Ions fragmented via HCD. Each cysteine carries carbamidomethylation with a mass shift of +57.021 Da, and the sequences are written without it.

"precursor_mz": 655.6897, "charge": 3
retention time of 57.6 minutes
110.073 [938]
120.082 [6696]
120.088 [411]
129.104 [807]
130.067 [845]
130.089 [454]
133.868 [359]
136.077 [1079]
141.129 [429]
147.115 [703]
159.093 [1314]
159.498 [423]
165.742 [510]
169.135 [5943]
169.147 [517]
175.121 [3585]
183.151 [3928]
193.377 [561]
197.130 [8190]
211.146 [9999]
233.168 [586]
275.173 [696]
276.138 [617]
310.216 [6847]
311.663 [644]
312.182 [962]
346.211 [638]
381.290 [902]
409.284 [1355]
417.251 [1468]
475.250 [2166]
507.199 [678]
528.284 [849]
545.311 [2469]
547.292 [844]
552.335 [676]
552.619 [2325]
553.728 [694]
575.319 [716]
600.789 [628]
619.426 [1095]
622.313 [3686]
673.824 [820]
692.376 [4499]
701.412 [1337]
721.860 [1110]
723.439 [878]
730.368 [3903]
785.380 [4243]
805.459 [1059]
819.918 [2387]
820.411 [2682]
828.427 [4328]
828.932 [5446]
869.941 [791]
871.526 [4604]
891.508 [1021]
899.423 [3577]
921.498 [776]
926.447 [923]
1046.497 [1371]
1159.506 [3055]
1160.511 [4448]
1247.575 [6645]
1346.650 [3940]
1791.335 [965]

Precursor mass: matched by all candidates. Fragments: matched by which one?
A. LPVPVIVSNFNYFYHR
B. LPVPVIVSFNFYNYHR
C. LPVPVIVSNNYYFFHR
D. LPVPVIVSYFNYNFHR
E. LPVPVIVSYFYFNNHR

A, i.e. LPVPVIVSNFNYFYHR.

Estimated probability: 99%
Labelled peaks: 110.07 (immonium H); 120.08 (immonium F); 136.08 (immonium Y); 169.14 (internal-PV-CO); 175.12 (y1); 183.15 (a2); 197.13 (internal-PV); 211.15 (b2); 310.22 (b3); 311.66 (y4++); 312.18 (y2); 409.28 (internal-VPVI); 475.25 (y3); 552.62 (y13+++); 619.43 (b6); 622.31 (y4); 673.82 (y10++); 721.86 (y11-NH3++); 730.37 (y11++); 785.38 (y5); 819.92 (y13-NH3++); 828.43 (y13++); 828.93 (y13++ iso1); 899.42 (y6); 1046.50 (y7); 1247.58 (y9); 1346.65 (y10)